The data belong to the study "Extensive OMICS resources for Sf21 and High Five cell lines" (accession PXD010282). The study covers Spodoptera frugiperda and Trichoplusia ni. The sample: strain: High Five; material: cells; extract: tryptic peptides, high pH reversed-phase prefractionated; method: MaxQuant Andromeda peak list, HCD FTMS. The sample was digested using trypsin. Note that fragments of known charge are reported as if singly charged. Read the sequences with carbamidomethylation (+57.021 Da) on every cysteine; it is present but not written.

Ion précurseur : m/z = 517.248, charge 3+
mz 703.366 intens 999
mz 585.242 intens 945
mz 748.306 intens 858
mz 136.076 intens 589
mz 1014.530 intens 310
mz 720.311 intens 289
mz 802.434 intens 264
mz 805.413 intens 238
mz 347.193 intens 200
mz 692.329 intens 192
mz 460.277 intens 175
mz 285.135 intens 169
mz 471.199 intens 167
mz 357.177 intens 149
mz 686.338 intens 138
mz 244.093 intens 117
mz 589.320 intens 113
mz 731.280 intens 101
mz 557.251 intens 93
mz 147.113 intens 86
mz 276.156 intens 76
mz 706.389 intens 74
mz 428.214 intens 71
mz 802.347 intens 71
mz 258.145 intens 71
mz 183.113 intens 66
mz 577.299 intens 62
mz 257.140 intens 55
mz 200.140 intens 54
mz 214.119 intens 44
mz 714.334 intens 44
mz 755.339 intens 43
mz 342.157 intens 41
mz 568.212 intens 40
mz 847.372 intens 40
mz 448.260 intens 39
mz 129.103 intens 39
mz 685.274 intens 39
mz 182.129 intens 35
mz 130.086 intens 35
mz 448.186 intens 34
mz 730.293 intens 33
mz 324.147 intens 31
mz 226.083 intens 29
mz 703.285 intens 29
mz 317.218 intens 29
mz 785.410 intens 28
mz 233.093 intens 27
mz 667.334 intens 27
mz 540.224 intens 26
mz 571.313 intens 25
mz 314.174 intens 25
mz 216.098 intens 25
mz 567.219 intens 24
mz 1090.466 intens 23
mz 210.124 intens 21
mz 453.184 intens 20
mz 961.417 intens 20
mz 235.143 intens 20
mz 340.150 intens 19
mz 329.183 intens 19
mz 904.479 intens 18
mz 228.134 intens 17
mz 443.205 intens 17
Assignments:
147.113,y1
276.156,y2
347.193,y3
460.277,y4
589.320,y5
703.366,y6
802.434,y7
285.135,b2
342.157,b3
471.199,b4
585.242,b5
748.306,b6
847.372,b7
961.417,b8
1090.466,b9
129.103,y1-18
130.086,y1-17
258.145,y2-18
329.183,y3-18
571.313,y5-18
686.338,y6-17
785.410,y7-17
324.147,b3-18
453.184,b4-18
568.212,b5-17
730.293,b6-18
731.280,b6-17
257.140,a2
443.205,a4
557.251,a5
720.311,a6
214.119,int VN
216.098,int EN-28
226.083,int EN-18
244.093,int EN
314.174,int ELA
357.177,int NEL
428.214,int NELA
448.186,int FGEN
136.076,Y immonium
Likeliest peptide: HFGENYVNELAEK (prob. 0.99)
Modified residues: none; Monoisotopic mass: 1548.7209 Da; Cleavages seen: 11 of 12; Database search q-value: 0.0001; Precursor neutral mass: 1548.722 Da; Stretches of unproven order: H1-F2